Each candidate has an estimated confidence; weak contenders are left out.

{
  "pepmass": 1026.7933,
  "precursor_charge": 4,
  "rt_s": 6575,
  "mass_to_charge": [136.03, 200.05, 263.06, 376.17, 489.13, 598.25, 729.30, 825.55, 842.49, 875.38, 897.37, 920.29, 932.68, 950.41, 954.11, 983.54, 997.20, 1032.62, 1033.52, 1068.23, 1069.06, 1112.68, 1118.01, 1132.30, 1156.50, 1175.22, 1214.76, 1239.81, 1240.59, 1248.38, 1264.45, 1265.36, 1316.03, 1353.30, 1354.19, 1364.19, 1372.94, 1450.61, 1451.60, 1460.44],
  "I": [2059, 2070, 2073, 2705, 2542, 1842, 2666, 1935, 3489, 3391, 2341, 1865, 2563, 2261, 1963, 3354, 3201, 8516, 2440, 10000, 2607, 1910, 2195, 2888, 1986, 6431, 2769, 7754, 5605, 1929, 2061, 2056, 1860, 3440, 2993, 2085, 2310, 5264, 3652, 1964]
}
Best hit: SFQGPVLIGSAQGGVNIEDVAAENPEAIVKEPIDIVEGIK as its M+1 isotope (confidence 70%) / SFQGPVLIGSAQGGVN[+0.9840]IEDVAAENPEAIVKEPIDIVEGIK (confidence 10%) / SFQGPVLIGSAQ[+0.9840]GGVNIEDVAAENPEAIVKEPIDIVEGIK (confidence 5%) / other (confidence 15%)
Protein: Succinate--CoA ligase [ADP-forming] subunit beta, mitochondrial (Sucla2, Q9Z2I9) | Neutral mass: 4103.144 Da (M+1 peak)
Assignments, assuming the first: 489.13 (a5+), 598.25 (b6-H2O+), 729.30 (b7+), 842.49 (b8+), 875.38 (y16++), 932.68 (y17++), 983.54 (y9+), 997.20 (y18++), 1032.62 (y19++), 1068.23 (y20++), 1112.68 (y10+), 1118.01 (y21++), 1175.22 (y22++), 1239.81 (y23++), 1353.30 (y25++)

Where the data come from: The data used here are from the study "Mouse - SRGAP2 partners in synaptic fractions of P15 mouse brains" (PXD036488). The origin of the sample is Mus musculus. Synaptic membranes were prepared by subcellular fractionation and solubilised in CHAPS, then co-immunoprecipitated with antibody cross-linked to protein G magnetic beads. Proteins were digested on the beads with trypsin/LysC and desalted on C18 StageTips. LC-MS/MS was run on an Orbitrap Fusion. Conditions of this sample: strain: Swiss; material: brain synaptic membrane fraction; time: postnatal day 15; extract: co-immunoprecipitation, on-bead tryptic digest. The protease here was trypsin. Mass spectrometer: Orbitrap Fusion. Fragmentation method: HCD. Fragment masses are of low resolution, good to about 0.5 m/z.